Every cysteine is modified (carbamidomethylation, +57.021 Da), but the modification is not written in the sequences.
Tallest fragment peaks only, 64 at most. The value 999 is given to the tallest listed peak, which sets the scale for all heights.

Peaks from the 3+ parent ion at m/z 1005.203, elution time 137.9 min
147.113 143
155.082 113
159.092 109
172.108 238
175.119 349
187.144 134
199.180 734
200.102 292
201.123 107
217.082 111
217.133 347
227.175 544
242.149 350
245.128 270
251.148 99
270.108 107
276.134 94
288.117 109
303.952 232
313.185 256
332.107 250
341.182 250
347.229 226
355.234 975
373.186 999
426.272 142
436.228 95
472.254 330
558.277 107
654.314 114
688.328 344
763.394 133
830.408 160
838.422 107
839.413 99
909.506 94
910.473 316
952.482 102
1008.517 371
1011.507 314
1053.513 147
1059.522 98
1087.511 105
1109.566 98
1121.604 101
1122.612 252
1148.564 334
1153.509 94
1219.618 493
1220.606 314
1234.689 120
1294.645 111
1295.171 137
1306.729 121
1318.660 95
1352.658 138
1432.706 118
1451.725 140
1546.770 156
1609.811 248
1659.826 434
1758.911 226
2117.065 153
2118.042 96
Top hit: LIQAPFQVTDAAVLNNVAHTFGLMDTVK
How sure: very high, 99%
Formula: C136H217N35O40S
Monoisotopic mass: 3012.5743 Da
Bond coverage: 17 of 27
From protein: Glucocorticoid modulatory element-binding protein 1 (GMEB1, Q9Y692)
Residues: 291-318
Organism: Homo sapiens
Order not fixed by the main ion series: P5-V8, D10-A12, G22-D25, T26-V27
Matched peaks:
147.113 143 y1
155.082 113 ?
159.092 109 ?
172.108 238 internal QA-CO
175.119 349 ?
187.144 134 ?
199.180 734 a2
200.102 292 internal QA
201.123 107 internal VT
217.082 111 internal TD
217.133 347 internal PF-CO
227.175 544 b2
242.149 350 internal IQ
245.128 270 internal PF
251.148 99 ?
270.108 107 internal TDA-H2O
276.134 94 internal FQ
288.117 109 internal TDA
303.952 232 ?
313.185 256 internal IQA
332.107 250 ?
341.182 250 ?
347.229 226 y3
355.234 975 b3
373.186 999 internal PFQ
426.272 142 b4
436.228 95 ?
472.254 330 internal PFQV
558.277 107 ?
654.314 114 ?
688.328 344 internal PFQVTD
763.394 133 y7
830.408 160 ?
838.422 107 ?
839.413 99 ?
909.506 94 ?
910.473 316 y8
952.482 102 ?
1008.517 371 y19++
1011.507 314 y9
1053.513 147 ?
1059.522 98 ?
1087.511 105 ?
1109.566 98 ?
1121.604 101 ?
1122.612 252 ?
1148.564 334 y10
1153.509 94 ?
1219.618 493 y11
1220.606 314 ?
1234.689 120 ?
1294.645 111 y24++
1295.171 137 ?
1306.729 121 ?
1318.660 95 y12
1352.658 138 ?
1432.706 118 y13
1451.725 140 ?
1546.770 156 y14
1609.811 248 ?
1659.826 434 y15
1758.911 226 y16
2117.065 153 y20
2118.042 96 ?

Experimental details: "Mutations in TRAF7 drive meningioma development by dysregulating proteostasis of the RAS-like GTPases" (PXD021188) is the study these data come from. Taxon: Homo sapiens. Tryptic digests of meningeal cells; about 3 µg peptides on an Ultimate 3000 RSLCnano with in-house C18 column and 140 min gradient, coupled to a Q Exactive HF; data-dependent top-16 acquisition, positive mode, HCD. Sample conditions: material: primary meningeal cells; extract: tryptic digest, total proteome. Digest: trypsin. What were the spectra measured on? Q Exactive HF.